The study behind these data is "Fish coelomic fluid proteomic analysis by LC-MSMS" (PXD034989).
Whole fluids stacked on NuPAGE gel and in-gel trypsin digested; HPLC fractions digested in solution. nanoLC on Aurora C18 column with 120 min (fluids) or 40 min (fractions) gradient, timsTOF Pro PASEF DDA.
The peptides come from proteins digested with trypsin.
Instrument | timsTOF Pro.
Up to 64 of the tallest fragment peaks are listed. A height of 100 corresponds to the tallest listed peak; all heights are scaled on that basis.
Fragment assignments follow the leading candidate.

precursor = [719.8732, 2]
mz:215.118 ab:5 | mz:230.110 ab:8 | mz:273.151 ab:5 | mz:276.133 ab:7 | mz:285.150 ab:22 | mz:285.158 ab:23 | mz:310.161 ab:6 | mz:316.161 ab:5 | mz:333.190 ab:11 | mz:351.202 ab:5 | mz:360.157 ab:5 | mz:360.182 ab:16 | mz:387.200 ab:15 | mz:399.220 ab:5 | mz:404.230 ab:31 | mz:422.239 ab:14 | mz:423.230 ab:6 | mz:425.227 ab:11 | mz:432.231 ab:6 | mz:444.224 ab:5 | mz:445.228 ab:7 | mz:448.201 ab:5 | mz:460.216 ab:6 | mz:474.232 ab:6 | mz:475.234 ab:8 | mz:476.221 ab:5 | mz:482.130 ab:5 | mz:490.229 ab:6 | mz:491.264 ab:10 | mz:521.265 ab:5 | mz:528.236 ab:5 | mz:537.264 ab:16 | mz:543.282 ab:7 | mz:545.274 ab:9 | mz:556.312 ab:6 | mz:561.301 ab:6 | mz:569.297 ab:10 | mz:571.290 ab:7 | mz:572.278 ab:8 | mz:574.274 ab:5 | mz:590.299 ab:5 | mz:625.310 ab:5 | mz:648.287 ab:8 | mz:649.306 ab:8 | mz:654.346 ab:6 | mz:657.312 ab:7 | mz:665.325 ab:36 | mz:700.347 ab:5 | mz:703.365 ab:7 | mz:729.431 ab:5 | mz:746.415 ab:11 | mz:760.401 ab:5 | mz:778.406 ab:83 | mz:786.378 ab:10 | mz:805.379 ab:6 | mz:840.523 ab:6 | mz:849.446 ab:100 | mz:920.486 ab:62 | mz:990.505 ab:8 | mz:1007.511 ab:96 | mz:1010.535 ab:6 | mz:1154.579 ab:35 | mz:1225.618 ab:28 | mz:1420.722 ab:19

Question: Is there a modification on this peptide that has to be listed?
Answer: Negative.

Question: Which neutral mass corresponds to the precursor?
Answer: The value is 1437.732 Da, the product of (m/z − 1.00728) and 2.

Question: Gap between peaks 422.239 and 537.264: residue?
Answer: They sit 115.025 apart, and that matches aspartate (D) (residue mass 115.027).

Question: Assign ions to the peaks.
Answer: 276.13: int AFG, 285.16: b4, 333.19: y3-H2O, 351.20: y3, 404.23: y4-H2O, 422.24: y4, 425.23: y8^2, 432.23: b5, 537.26: y5, 572.28: b7-H2O, 590.30: b7, 648.29: y6-NH3, 654.35: y13-NH3^2, 665.33: y6, 760.40: y7-H2O, 778.41: y7, 849.45: y8, 920.49: y9, 990.51: y10-NH3, 1007.51: y10, 1154.58: y11, 1225.62: y12

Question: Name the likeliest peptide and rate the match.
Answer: GGVAFSAALQDAFGK 0.99

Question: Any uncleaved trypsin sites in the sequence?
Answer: No missed cleavages.